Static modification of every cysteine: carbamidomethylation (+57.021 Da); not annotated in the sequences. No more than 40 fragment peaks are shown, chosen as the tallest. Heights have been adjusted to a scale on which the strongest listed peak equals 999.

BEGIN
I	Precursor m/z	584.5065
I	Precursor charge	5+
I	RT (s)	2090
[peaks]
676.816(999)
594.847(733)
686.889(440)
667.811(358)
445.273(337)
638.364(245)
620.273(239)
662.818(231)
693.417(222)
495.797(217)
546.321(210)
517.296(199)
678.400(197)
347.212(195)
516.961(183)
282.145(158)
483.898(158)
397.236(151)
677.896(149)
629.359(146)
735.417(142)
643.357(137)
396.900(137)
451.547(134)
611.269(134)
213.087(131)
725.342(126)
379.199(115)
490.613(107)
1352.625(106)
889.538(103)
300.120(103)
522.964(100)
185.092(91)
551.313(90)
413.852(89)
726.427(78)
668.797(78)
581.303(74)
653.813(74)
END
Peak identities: {"693.417": "y6", "347.212": "y6++", "889.538": "y8 +PV", "445.273": "y8++", "495.797": "y9++ +T", "546.321": "y10++ +T", "594.847": "y11++ +P", "396.900": "y11+++", "638.364": "y12++ +S", "686.889": "y13++ +P", "735.417": "y14++ +P", "490.613": "y14+++", "522.964": "y15+++ +P", "213.087": "b2 +PD", "300.120": "b3 +S", "620.273": "b11++", "413.852": "b11+++", "1352.625": "b12 +L", "676.816": "b12++", "451.547": "b12+++", "725.342": "b13++ +P", "483.898": "b13+++", "629.359": "y12-H2O++", "611.269": "b11-H2O++", "667.811": "b12-H2O++", "185.092": "a2", "282.145": "internal PPS", "379.199": "internal PPPS", "397.236": "y11+++ isotope"}
What it could be:
1. PDSPYSRPHDSLPPPSPTTPVPAPRPR	0.90
PTMs: none
Theoretical neutral mass: 2917.4835 Da
Precursor error: +4.3 ppm
Explained intensity: 81%
Source protein: Docking protein 2 (DOK2, O60496)
Taxon: Homo sapiens
Observed mass: 2917.496 Da
Residues whose order the peaks leave open: P1-D2, P4-S11, P20-V21, P22-R27

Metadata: The sample under study is from Homo sapiens. The proteins had been digested by trypsin. Fragmentation was done with HCD.